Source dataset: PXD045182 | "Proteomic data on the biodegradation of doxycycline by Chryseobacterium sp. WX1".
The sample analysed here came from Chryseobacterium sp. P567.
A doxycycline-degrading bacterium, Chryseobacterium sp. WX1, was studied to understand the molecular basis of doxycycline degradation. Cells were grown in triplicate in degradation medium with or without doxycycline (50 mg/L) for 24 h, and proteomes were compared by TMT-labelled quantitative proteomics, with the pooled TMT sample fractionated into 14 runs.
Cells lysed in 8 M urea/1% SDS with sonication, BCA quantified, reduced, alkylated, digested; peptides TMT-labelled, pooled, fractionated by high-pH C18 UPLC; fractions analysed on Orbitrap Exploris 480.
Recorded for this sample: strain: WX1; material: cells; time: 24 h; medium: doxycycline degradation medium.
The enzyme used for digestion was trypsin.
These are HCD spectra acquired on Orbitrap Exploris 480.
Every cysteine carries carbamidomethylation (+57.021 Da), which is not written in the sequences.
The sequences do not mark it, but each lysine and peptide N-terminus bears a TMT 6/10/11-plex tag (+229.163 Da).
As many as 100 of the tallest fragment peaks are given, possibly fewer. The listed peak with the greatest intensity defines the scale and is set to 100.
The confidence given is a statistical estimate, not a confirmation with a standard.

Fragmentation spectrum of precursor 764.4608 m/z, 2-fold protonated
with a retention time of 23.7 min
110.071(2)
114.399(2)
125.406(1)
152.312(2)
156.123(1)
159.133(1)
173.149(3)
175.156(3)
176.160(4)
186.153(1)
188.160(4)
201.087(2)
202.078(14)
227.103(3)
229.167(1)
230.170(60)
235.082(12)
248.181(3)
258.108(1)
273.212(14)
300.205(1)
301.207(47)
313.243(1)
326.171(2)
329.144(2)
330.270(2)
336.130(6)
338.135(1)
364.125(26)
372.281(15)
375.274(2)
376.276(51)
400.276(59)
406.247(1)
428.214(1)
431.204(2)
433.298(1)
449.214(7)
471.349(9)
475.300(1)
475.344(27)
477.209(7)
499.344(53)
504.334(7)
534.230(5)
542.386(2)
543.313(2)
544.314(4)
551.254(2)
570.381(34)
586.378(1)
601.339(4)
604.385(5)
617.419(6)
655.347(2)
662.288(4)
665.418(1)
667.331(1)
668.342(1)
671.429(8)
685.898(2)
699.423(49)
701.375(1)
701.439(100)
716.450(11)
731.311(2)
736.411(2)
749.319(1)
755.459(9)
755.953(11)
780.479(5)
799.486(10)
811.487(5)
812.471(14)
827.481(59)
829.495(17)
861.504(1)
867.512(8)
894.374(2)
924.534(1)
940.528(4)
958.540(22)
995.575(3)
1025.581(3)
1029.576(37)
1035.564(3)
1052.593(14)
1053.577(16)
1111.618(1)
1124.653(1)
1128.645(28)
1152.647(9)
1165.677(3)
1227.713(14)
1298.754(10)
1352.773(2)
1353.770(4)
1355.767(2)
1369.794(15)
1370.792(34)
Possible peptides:
- AVVAEQPEVK - high
Modified residues: only the fixed ones
Formula: C63[13C]8H120N14[15N]2O20
Precursor mass error: -0.2 ppm
From protein: Alkaline phosphatase family protein (EU348_18275, A0A411DU18)
Protein positions: 312-321
Neutral mass: 1526.907 Da
Fragment ions:
m/z 201.087: internal AE
m/z 227.103: internal PE
m/z 230.170: whole tag
m/z 258.108: internal EQ
m/z 273.212: a1
m/z 301.207: b1
m/z 326.171: internal PEV
m/z 329.144: internal AEQ
m/z 372.281: a2
m/z 376.276: y1
m/z 400.276: b2
m/z 406.247: y5-H2O++
m/z 428.214: internal VAEQ
m/z 471.349: a3
m/z 475.344: y2
m/z 499.344: b3
m/z 542.386: a4
m/z 570.381: b4
m/z 586.378: y3-H2O
m/z 604.385: y3
m/z 671.429: a5
m/z 699.423: b5
m/z 701.439: y4
m/z 755.459: precursor-H2O++
m/z 755.953: precursor-NH3++
m/z 799.486: a6
m/z 811.487: y5-H2O
m/z 812.471: y5-NH3
m/z 827.481: b6
m/z 829.495: y5
m/z 924.534: b7
m/z 940.528: y6-H2O
m/z 958.540: y6
m/z 1025.581: a8
m/z 1029.576: y7
m/z 1035.564: b8-H2O
m/z 1053.577: b8
m/z 1111.618: y8-NH3
m/z 1124.653: a9
m/z 1128.645: y8
m/z 1152.647: b9
m/z 1227.713: y9